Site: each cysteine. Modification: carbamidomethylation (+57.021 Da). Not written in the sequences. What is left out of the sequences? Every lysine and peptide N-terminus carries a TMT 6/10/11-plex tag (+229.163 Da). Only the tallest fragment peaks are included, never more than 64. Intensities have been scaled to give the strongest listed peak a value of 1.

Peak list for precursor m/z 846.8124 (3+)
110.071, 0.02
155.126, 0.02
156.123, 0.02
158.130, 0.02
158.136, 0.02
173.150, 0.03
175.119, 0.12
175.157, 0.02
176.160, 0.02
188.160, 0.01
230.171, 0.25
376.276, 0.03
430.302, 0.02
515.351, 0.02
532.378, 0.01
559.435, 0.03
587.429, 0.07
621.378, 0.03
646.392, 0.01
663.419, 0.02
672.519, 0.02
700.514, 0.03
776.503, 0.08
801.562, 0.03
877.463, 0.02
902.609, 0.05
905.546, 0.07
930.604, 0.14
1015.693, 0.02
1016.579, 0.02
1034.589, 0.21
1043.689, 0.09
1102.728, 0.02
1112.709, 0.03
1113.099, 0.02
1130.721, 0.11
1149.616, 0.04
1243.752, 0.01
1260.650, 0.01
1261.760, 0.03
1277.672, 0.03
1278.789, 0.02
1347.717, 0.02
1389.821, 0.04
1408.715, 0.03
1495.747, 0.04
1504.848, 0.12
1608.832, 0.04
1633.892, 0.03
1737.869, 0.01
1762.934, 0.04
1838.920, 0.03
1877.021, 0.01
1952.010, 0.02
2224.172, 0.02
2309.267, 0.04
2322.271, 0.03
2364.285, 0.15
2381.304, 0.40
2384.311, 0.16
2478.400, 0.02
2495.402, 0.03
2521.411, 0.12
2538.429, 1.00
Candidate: KLTELSMQDEELMKR (prob. 0.99)
Mass error: -0.5 ppm; Matched intensity: 69%; Bond coverage: 14 of 14; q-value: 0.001; Organism: Homo sapiens
Labelled peaks: y1 +R (175.119) | y2 +K (532.378) | y3 +M (663.419) | y4 +L (776.503) | y5 +E (905.546) | y6 +E (1034.589) | y7 +D (1149.616) | y8 +Q (1277.672) | y9 +M (1408.715) | y10 +S (1495.747) | y11 +L (1608.832) | y12 +E (1737.869) | y13 +T (1838.920) | y14 +L (1952.010) | b1 +K (587.429) | b2 +L (700.514) | b3 +T (801.562) | b4 +E (930.604) | b5 +L (1043.689) | b6 +S (1130.721) | b7 +M (1261.760) | b8 +Q (1389.821) | b9 +D (1504.848) | b10 +E (1633.892) | b11 +E (1762.934) | y2-NH3 (515.351) | y3-NH3 (646.392) | y6-H2O (1016.579) | y8-NH3 (1260.650) | b6-H2O (1112.709) | b7-H2O (1243.752) | a1 (559.435) | a2 (672.519) | a4 (902.609) | a5 (1015.693) | a6 (1102.728) | prec (2538.429) | cleaved tag (230.171)

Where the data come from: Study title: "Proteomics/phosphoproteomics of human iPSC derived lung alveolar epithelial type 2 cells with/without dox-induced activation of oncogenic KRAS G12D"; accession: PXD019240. The sample was sourced from Homo sapiens. Conditions of this sample: strain: iPSC line with NKX2-1 GFP and SFTPC tdTomato reporters; material: iPSC-derived alveolar epithelial type 2 cells; genotype: doxycycline-inducible KRAS G12D in AAVS1; extract: whole proteome; tmt mix: doxycycline vs vehicle. Peptides were produced with trypsin as the protease. Instrument = Q Exactive HF-X. Fragment m/z values are singly charged equivalents where a charge could be assigned, and as recorded otherwise.